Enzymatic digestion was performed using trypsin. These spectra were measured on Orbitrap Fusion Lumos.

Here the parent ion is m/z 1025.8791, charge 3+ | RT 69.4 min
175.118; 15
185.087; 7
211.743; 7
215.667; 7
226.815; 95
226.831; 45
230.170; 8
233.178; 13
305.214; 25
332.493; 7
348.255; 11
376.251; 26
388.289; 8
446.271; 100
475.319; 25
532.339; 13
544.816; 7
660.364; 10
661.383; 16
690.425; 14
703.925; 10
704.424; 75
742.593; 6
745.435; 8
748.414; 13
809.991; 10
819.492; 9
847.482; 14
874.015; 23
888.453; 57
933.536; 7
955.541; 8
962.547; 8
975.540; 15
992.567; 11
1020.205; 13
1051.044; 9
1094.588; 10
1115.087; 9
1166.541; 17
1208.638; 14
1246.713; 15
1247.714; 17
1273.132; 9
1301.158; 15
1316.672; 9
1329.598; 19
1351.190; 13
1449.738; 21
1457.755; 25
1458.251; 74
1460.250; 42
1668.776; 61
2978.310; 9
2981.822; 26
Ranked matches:
1. (+304.21)-AVGESVQK(+304.21)PLEYYDNNVN(+0.98)GTLR | secure, 98%
Calculated monoisotopic mass: 3074.6170 Da | Cleavages seen: 14 of 21 | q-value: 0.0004 | Precursor neutral mass: 3074.615 Da
Annotation:
m/z 446.271: y4
m/z 704.424: b8 2+
m/z 1668.776: y14
m/z 888.453: y8
m/z 376.251: b1
m/z 305.214: cleaved tag
m/z 475.319: b2
m/z 874.015: b11 2+
m/z 1329.598: y11
m/z 1166.541: y10
m/z 661.383: b4
m/z 975.540: b7
m/z 1301.158: y20 2+
m/z 175.118: y1
m/z 847.482: b6
m/z 1208.638: b16 2+
m/z 1020.205: p-NH3 3+
m/z 532.339: b3
m/z 748.414: b5
m/z 348.255: a1
m/z 1094.588: b14 2+
m/z 660.364: y6
m/z 1115.087: y16 2+
m/z 1051.044: y15 2+
m/z 819.492: a6
m/z 955.541: b12 2+